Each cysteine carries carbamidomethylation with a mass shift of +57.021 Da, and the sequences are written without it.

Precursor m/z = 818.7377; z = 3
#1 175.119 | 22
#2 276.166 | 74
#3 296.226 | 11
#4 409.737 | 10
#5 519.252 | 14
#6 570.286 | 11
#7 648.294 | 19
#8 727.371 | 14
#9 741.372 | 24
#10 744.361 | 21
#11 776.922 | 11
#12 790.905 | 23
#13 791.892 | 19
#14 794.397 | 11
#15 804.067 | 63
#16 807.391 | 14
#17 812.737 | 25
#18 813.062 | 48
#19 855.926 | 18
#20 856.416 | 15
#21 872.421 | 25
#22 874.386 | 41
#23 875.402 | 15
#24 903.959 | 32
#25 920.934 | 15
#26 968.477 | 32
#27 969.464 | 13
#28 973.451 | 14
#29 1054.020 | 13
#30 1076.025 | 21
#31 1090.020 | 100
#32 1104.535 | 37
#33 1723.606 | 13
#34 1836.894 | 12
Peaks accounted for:
m/z 175.119: y1+ +R
m/z 276.166: y2+ +T
m/z 519.252: y4+ +NE
m/z 648.294: y5+ +E
m/z 874.386: y7+ +PE
m/z 973.451: y8+ +V
m/z 791.892: y14++
m/z 855.926: y15++ +Q
m/z 744.361: b6+
m/z 872.421: b7+ +Q
m/z 969.464: b8+ +P
m/z 570.286: b10++ +VA
m/z 741.372: b13++ +GRE
m/z 790.905: b14++ +V
m/z 903.959: b16++ +PE
m/z 968.477: b17++ +E
m/z 1090.020: b19++ +NE
m/z 1054.020: y18-NH3++
m/z 1104.535: y19-NH3++
m/z 812.737: p-H2O+++
m/z 813.062: p-NH3+++
Best match: TQTRQEQPVAGREVPEENETR [high, 99%]
PTMs: none | Precursor mass error: +0.7 ppm

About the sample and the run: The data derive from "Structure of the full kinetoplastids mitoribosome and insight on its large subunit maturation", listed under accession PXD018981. The study's record names Leishmania tarentolae and Trypanosoma cruzi cruzi. Proteins were proteolysed with trypsin. The peptides were measured on Q Exactive.